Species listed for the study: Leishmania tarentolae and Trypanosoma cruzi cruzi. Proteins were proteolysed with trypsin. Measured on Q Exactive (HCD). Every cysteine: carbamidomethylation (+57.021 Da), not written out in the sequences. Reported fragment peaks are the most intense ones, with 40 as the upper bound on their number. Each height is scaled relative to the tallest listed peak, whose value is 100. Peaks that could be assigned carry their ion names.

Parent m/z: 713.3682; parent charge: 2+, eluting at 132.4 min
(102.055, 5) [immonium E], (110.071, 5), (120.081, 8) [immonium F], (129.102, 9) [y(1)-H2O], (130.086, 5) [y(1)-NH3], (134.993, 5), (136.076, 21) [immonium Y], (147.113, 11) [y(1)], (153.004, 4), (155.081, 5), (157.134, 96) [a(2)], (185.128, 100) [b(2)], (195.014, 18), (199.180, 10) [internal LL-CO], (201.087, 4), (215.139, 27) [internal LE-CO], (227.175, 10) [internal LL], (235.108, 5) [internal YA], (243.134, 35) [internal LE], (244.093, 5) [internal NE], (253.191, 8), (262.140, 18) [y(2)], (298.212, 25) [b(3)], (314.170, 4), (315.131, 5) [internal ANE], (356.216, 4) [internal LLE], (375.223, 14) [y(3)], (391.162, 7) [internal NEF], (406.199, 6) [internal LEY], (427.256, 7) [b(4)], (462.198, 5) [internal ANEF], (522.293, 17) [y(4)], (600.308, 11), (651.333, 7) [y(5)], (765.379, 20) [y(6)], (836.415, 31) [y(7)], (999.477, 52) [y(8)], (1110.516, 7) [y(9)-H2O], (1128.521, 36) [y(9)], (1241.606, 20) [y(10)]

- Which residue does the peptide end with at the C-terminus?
  Lysine [K].

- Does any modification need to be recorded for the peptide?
  No reportable modification.

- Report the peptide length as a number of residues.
  Length: 12 residues.

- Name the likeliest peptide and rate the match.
  ALLEYANEFLDK
Reliability: confident

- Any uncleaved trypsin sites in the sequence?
  None.

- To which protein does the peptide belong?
  Uncharacterized protein (LtaPh_2409100, A0A640KI98, Leishmania tarentolae), residues 476 to 487.

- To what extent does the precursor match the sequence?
  The deviation from the calculated m/z of 713.3666 is +2.2 ppm.